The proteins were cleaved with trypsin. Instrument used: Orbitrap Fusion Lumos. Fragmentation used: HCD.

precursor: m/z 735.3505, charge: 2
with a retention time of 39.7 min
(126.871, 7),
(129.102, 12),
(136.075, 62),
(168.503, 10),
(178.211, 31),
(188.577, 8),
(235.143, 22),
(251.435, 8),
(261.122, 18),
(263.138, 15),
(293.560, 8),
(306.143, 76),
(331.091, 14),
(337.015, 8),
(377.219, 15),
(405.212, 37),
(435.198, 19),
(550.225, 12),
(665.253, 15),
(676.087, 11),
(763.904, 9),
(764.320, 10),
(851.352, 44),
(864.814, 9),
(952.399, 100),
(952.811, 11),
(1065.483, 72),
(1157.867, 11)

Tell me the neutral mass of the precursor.
Neutral mass: 1468.686 Da; formula: (m/z − 1.00728) × 2.

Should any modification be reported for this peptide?
Nope.

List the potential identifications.
AAYVITSVDDEMR, near certain, 99%

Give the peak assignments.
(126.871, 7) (unassigned),
(129.102, 12) (unassigned),
(136.075, 62) (imm Y),
(168.503, 10) (unassigned),
(178.211, 31) (unassigned),
(188.577, 8) (unassigned),
(235.143, 22) (internal-YV-CO),
(251.435, 8) (unassigned),
(261.122, 18) (unassigned),
(263.138, 15) (internal-YV),
(293.560, 8) (unassigned),
(306.143, 76) (b3),
(331.091, 14) (unassigned),
(337.015, 8) (unassigned),
(377.219, 15) (a4),
(405.212, 37) (b4),
(435.198, 19) (y3),
(550.225, 12) (y4),
(665.253, 15) (y5),
(676.087, 11) (unassigned),
(763.904, 9) (unassigned),
(764.320, 10) (y6),
(851.352, 44) (y7),
(864.814, 9) (unassigned),
(952.399, 100) (y8),
(952.811, 11) (unassigned),
(1065.483, 72) (y9),
(1157.867, 11) (unassigned)

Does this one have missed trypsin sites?
Zero.

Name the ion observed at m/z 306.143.
The ion b3 gives the peak at m/z 306.143; it corresponds to the first 3 residues (AAY), charge 1+.

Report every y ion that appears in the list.
y3, y4, y5, y6, y7, y8 and y9.

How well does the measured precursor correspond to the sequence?
Calculated m/z 735.3507 implies an error of -0.2 ppm.